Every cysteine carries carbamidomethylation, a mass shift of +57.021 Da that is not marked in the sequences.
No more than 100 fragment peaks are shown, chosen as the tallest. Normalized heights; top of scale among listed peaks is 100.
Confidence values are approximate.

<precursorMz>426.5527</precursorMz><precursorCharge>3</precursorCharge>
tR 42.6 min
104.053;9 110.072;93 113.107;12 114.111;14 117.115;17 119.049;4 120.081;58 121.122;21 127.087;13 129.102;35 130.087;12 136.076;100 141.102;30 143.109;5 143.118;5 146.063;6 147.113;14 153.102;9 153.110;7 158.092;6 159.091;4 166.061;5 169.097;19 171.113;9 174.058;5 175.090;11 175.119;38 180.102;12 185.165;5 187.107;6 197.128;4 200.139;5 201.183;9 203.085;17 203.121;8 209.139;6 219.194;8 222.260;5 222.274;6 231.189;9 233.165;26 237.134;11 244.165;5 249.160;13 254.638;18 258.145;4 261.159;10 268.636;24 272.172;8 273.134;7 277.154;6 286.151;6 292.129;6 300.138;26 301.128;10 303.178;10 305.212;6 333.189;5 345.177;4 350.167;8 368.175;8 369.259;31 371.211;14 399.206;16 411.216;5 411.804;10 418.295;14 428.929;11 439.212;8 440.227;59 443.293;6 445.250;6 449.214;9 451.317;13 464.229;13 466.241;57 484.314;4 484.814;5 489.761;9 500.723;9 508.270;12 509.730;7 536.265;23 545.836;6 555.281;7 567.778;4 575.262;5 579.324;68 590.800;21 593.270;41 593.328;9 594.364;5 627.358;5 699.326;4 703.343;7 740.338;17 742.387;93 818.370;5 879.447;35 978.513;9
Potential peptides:
- PAMVHYIYQR: 99%
Modifications: none
Formula: C59H88N16O14S
Error: -1.9 ppm
Cleavages seen: 9 of 9
Protein's organism: Homo sapiens
Measured neutral mass: 1276.636 Da
Residues whose order the peaks leave open: none
Marked peaks: 175.12 is y1; 303.18 is y2; 466.24 is y3; 579.32 is y4; 742.39 is y5; 879.45 is y6; 440.23 is y6^2; 978.51 is y7; 489.76 is y7^2; 555.28 is y8^2; 590.80 is y9^2; 169.10 is b2; 300.14 is b3; 399.21 is b4; 536.27 is b5; 268.64 is b5^2; 699.33 is b6; 350.17 is b6^2; 158.09 is y1-NH3; 286.15 is y2-NH3; 449.21 is y3-NH3; 141.10 is a2; 371.21 is a4; 508.27 is a5; 175.09 is internal AM-CO; 203.09 is internal AM; 209.14 is internal VH-CO; 237.13 is internal VH; 249.16 is internal YI-CO; 273.13 is internal HY-CO; 277.15 is internal YI; 292.13 is internal YQ; 301.13 is internal HY; 368.18 is internal MVH; 439.21 is internal AMVH; 104.05 is Imm-M; 110.07 is Imm-H; 136.08 is Imm-Y

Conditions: Source species: Homo sapiens. The sample: material: kidney tissue; method: LC-MS/MS, Q Exactive HF. Fragmentation method: HCD.